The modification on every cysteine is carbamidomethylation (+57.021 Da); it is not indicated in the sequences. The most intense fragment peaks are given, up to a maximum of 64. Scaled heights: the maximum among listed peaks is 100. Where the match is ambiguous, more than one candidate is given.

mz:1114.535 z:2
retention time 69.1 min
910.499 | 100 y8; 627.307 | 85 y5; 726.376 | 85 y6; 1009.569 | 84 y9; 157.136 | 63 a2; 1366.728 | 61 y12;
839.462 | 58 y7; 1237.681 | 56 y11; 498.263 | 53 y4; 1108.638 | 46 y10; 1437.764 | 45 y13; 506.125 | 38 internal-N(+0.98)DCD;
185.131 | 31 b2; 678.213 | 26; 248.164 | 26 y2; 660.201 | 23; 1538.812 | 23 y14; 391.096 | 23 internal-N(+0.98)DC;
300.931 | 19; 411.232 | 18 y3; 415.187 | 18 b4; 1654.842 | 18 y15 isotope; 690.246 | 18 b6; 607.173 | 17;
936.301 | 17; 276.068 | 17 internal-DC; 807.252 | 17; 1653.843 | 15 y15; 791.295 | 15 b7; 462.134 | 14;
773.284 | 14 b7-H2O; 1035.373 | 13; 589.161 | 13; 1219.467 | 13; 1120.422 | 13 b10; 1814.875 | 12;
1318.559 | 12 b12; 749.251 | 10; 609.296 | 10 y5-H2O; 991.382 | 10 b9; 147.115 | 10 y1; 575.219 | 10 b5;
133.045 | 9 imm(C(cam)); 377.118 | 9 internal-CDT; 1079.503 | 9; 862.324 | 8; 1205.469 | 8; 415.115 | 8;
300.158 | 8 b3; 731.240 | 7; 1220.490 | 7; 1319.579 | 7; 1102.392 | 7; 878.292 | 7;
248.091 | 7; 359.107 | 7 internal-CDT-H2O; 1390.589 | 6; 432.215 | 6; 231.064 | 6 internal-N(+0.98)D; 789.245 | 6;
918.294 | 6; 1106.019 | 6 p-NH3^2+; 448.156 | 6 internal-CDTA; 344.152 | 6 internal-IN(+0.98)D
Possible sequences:
1. AIN(+0.98)DCDTAEEVVALVESYTK	0.99
Modified residues: deamidation on N3; Elemental formula: C94H150N22O38S; Monoisotopic mass: 2227.0202 Da; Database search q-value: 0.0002; Measured neutral mass: 2227.055 Da; Order taken from the database: A1-I2

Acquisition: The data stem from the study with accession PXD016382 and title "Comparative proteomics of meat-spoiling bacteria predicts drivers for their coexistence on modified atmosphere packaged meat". Experimental condition: material: bacterial cells; medium: meat simulation medium; time: exponential growth phase. Protein digestion was performed with trypsin. Note that the data were acquired on Q Exactive HF-X with HCD fragmentation.